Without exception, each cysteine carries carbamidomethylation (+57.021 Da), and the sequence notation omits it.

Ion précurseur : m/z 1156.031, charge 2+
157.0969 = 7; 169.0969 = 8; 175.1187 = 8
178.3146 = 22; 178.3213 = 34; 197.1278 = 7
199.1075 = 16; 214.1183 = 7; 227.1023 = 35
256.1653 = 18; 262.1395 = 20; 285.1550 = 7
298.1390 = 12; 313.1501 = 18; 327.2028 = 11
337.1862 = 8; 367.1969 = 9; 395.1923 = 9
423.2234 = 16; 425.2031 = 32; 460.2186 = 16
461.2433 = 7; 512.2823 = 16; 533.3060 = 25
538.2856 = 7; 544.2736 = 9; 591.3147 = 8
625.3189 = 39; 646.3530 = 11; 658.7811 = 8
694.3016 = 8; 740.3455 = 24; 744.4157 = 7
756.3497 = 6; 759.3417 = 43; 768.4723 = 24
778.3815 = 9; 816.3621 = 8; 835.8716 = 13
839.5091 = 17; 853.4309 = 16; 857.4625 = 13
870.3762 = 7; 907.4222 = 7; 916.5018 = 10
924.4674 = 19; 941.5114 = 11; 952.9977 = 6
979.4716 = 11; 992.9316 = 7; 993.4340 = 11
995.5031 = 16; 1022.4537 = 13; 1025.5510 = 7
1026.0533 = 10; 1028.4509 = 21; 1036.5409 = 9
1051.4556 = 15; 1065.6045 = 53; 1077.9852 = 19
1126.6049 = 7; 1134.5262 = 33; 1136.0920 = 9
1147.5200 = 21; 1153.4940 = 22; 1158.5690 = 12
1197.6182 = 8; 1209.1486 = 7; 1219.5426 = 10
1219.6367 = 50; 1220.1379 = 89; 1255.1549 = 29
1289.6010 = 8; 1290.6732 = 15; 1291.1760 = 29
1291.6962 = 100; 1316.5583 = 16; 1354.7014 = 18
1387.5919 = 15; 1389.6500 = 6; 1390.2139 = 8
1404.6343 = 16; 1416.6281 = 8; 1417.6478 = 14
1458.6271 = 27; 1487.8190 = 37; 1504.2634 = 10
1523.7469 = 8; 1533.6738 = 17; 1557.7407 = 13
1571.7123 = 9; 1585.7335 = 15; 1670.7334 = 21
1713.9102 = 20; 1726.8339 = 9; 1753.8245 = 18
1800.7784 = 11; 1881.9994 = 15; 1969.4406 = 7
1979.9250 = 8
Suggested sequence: (carb)-LVANAEHEDMYAAIDSLYDK [65%]
Peaks accounted for: 262.1395 y2, 425.2031 y3, 538.2856 y4, 625.3189 y5, 740.3455 y6, 853.4309 y7, 924.4674 y8, 995.5031 y9, 1158.5690 y10, 1289.6010 y11, 1404.6343 y12, 1533.6738 y13, 1670.7334 y14, 835.8716 y14^2+, 992.9316 y17^2+, 1028.4509 y18^2+, 1077.9852 y19^2+, 157.0969 b1, 256.1653 b2, 327.2028 b3, 512.2823 b5, 778.3815 b7, 907.4222 b8, 1022.4537 b9, 1153.4940 b10, 1316.5583 b11, 658.7811 b11^2+, 1387.5919 b12, 694.3016 b12^2+, 1458.6271 b13, 1571.7123 b14, 1147.5200 p-NH3^2+, 285.1550 internal-VAN, 993.4340 y17^2+ M+1

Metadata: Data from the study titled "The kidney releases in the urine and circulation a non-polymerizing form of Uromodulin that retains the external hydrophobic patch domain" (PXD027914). Recorded for this sample: organism: Homo sapiens; method: Orbitrap Fusion Lumos, trypsin digest, EThcD. Digested with trypsin. Precursors were fragmented using HCD.